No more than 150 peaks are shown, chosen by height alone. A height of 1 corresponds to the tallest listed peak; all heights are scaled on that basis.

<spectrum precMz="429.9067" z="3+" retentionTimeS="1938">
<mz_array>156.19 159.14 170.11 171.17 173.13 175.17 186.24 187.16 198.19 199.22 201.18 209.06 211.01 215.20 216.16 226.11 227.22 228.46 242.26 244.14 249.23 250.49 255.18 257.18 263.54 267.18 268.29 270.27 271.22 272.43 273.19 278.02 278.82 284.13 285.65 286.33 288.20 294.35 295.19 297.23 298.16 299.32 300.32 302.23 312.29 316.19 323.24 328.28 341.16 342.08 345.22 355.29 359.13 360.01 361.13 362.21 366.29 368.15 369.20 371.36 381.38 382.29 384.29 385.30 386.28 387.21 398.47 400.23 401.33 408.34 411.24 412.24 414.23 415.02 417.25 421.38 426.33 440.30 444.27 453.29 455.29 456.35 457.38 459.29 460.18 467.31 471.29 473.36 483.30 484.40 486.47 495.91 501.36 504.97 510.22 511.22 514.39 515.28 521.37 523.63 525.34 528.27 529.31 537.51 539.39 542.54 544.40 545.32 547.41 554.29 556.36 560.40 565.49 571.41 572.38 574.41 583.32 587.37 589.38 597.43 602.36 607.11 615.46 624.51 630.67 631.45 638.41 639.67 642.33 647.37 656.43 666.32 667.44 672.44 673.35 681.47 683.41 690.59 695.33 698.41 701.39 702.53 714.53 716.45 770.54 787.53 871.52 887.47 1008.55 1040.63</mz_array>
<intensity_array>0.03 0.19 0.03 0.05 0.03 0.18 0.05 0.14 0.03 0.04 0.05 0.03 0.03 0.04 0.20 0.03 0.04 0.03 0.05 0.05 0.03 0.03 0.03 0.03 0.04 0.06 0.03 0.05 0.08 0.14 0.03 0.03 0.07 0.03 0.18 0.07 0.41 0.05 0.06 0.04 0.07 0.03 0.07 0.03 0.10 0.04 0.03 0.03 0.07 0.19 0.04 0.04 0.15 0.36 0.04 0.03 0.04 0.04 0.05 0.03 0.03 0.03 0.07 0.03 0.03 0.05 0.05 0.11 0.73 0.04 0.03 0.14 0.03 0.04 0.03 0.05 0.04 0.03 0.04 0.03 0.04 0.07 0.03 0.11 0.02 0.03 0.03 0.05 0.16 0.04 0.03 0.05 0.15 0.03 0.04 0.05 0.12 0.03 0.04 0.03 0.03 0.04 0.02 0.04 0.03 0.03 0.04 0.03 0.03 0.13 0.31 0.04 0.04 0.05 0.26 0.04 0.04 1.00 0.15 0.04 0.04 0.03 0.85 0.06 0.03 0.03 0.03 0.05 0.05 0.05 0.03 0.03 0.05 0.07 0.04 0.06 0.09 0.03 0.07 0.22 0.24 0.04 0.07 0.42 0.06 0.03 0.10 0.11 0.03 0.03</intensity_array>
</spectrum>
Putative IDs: {"GKVDTAEWLLR": "confident, 99%"}
Calculated monoisotopic mass: 1286.6983 Da
Bond coverage: 8 of 10
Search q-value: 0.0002
Measured neutral mass: 1286.698 Da
Stretches of unproven order: G1-K2, V3-D4
Fragment matches: 159.14 imm W | 175.17 y1 | 186.24 b2 | 288.20 y2 | 359.13 y5²⁺ | 400.23 b4 | 401.33 y3 | 483.30 b5-H2O | 484.40 b5-H2O 13C | 501.36 b5 | 554.29 b6-H2O | 572.38 b6 | 587.37 y4 | 683.41 b7-H2O | 698.41 y5-H2O | 701.39 b7 | 702.53 b7 13C | 716.45 y5 | 787.53 y6 | 871.52 y7-NH3 | 887.47 b8

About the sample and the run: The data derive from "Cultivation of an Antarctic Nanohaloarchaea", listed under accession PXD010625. Sample conditions: run type: fraction series; organism: Candidatus Nanohaloarchaeum antarcticus with Halorubrum lacusprofundi (enrichment co-culture); material: cells (whole cell protein extract); extract: SDS-PAGE gel slice, in-gel trypsin digest; fraction: gel slice 95-175 kDa. The digesting enzyme was trypsin. Data acquired on Orbitrap Fusion Lumos. Fragment m/z values are accurate only to about 0.5.